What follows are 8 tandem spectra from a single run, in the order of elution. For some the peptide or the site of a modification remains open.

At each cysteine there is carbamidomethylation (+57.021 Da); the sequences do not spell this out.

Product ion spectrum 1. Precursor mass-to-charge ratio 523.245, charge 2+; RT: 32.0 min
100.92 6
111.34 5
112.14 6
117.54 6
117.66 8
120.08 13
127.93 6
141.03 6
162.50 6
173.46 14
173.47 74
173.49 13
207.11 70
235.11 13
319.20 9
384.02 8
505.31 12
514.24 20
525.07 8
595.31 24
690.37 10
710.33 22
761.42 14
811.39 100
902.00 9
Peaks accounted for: y7 = 811.39, a2 = 207.11, y5 = 595.31, y6 = 710.33, p-H2O^2+ = 514.24, b2 = 235.11, immonium F = 120.08, y3 = 319.20
Matches:
1. SFTDFETAK: 85%

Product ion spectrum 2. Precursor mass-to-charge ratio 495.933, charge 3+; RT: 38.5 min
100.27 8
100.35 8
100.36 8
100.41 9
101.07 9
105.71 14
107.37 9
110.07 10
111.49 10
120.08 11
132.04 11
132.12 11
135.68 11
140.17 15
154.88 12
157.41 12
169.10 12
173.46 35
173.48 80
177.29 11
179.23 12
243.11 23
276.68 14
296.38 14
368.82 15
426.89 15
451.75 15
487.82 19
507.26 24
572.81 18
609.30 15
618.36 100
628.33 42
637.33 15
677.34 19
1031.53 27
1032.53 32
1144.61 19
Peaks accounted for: y5 = 618.36, y10-NH3^2+ = 628.33, y8 isotope = 1032.53, y8 = 1031.53, y8-H2O^2+ = 507.26, y9 = 1144.61, y9^2+ = 572.81, y7^2+ = 451.75, immonium F = 120.08, immonium H = 110.07, immonium Q = 101.07
Matches:
1. VNQIEFHPQVFK: 75%

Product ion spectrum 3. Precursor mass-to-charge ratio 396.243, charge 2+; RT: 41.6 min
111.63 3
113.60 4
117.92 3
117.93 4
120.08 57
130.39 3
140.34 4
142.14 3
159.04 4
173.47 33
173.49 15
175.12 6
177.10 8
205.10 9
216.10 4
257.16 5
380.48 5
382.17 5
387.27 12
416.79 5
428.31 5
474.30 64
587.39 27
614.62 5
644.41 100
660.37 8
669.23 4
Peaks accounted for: y6 = 644.41, immonium F = 120.08, y5 = 587.39, b2 = 205.10, a2 = 177.10, y1 = 175.12, y2-NH3 = 257.16
Matches:
1. FGVLTVR: 30%

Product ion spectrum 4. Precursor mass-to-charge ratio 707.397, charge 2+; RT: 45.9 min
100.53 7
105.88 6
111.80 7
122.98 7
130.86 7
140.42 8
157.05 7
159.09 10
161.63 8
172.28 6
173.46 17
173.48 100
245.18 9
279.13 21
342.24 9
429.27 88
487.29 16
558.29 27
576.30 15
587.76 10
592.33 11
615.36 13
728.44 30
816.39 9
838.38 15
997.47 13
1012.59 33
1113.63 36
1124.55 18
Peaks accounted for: y10 = 1113.63, y9 = 1012.59, y6 = 728.44, y4 = 487.29, y5 = 615.36
Matches:
1. GATATGNILQALQR: 90%

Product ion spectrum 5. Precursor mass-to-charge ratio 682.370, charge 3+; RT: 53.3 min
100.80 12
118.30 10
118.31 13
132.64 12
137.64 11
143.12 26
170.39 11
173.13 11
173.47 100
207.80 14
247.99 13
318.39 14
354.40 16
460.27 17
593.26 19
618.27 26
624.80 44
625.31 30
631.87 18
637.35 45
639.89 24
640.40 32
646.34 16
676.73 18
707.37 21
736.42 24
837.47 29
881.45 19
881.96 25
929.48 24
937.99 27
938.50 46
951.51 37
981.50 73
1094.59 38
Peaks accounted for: b9 = 981.50, y16^2+ isotope = 938.50, y5 = 637.35, b10 = 1094.59, y8 = 951.51, y7 = 837.47, y16^2+ = 937.99, a2 = 143.12, y15^2+ isotope = 881.96, y6 = 736.42, y16-NH3^2+ = 929.48, y15^2+ = 881.45, b12-H2O^2+ = 646.34
Matches:
1. GLLERPEEGINTVYDVLK: 90%

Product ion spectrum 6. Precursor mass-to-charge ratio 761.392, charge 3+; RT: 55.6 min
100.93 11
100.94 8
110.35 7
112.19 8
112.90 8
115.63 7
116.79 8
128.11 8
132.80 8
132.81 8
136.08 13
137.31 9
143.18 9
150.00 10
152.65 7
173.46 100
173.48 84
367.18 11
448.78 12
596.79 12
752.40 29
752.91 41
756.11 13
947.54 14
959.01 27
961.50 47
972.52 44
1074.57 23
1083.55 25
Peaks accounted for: none
Matches: no peptide assigned

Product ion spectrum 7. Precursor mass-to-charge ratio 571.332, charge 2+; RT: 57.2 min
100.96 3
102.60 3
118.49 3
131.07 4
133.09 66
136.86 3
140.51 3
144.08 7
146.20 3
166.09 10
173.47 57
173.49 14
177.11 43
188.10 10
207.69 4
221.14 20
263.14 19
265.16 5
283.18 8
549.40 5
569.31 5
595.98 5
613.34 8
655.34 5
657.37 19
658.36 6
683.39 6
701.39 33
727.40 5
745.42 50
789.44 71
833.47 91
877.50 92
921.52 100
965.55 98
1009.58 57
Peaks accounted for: none
Matches: none found

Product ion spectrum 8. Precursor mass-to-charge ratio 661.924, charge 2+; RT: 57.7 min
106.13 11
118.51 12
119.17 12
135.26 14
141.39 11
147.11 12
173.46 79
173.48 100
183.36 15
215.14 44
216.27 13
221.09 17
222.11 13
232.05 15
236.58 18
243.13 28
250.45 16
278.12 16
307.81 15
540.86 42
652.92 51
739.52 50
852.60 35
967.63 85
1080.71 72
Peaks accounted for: y8 = 967.63, y9 = 1080.71, p-H2O^2+ = 652.92, y6 = 739.52, a2 = 215.14, y9^2+ = 540.86, y7 = 852.60, b2 = 243.13, y1 = 147.11
Matches:
1. EILDLLRPIIK: 90%

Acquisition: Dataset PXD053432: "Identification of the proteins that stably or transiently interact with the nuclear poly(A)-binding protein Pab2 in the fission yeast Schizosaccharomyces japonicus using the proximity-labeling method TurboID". Taxon: Schizosaccharomyces japonicus. The study asks which proteins stably or transiently associate with the nuclear poly(A)-binding protein Pab2 in fission yeast Schizosaccharomyces japonicus, as part of work on Pab2's role in centromeric heterochromatin. Biotinylated proteins from a strain expressing Pab2-TurboID were compared with those from the untagged parental strain. Recorded for this sample: material: vegetative cells; genotype: Pab2-TurboID fusion; treatment: bait: Pab2-TurboID proximity labeling; extract: streptavidin enrichment of biotinylated proteins. Digestion was done with trypsin. Which instrument and fragmentation? Orbitrap Fusion and HCD.